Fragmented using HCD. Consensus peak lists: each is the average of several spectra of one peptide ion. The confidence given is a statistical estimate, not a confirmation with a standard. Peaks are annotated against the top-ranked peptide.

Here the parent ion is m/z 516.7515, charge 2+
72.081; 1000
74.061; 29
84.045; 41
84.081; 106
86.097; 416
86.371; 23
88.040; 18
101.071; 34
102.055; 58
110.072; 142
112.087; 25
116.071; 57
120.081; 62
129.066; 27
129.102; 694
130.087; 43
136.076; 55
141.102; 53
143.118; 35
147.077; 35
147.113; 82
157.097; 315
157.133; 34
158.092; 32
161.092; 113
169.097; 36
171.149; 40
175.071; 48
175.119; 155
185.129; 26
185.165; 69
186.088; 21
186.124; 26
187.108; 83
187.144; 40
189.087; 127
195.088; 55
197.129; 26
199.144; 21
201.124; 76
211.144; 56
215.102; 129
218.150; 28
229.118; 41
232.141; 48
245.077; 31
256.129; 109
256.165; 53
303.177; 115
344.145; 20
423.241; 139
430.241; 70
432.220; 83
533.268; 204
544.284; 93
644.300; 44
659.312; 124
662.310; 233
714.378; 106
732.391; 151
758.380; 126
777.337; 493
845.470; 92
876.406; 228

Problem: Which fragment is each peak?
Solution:
mz,ion
72.08,immonium V
129.10,a2+
777.34,y7+
157.10,b2+
662.31,y6+
876.41,y8+
533.27,y5+
175.12,y1+
215.10,int(VD)
303.18,y3+
432.22,y4+
187.11,int(VD-CO)
102.06,immonium E
256.17,b3+
232.14,y2+
644.30,y6-H2O+
84.05,immonium E-H2O
171.15,int(VV-CO)
101.07,int(AG-CO)
158.09,y1-NH3+
245.08,int(DE)
74.06,immonium T
129.07,int(AG)
112.09,immonium R-NH3
199.14,int(VV)
344.15,int(VDE)
88.04,immonium D

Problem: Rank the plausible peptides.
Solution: {"GVVDETEAGR": "confident, 99%"}

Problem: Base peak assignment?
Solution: The peak at m/z 72.081 is the ion immonium V, which here means the immonium ion of valine.